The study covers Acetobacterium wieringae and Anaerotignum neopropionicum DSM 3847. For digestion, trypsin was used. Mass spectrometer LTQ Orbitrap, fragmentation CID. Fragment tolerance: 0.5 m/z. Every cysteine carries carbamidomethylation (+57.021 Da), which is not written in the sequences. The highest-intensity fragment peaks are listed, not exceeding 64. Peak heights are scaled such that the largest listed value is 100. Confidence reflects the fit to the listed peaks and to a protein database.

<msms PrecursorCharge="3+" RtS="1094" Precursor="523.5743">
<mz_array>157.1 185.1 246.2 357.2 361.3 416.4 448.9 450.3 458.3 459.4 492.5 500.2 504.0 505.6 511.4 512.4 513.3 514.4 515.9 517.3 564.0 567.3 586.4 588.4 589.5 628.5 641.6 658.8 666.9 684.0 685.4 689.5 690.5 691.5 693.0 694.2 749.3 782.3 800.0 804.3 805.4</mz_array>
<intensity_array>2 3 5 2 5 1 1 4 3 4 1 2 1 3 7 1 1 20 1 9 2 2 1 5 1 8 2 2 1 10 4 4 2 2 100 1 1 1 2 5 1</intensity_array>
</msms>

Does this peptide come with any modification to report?
Nope.

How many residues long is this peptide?
It has 13 residues.

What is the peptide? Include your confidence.
AIEETESDFDREK
Estimated confidence: 99%

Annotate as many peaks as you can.
y10²⁺ (628.5), y11²⁺ (693.0), b2 (185.1), y11-H2O²⁺ (684.0)

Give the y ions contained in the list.
y10 and y11.

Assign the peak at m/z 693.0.
m/z 693.0 is identified as y11²⁺, representing the last 11 residues (EETESDFDREK), charge 2+.

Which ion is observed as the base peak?
m/z: 693.0 | Ion: y11²⁺ | Description: the last 11 residues (EETESDFDREK), charge 2+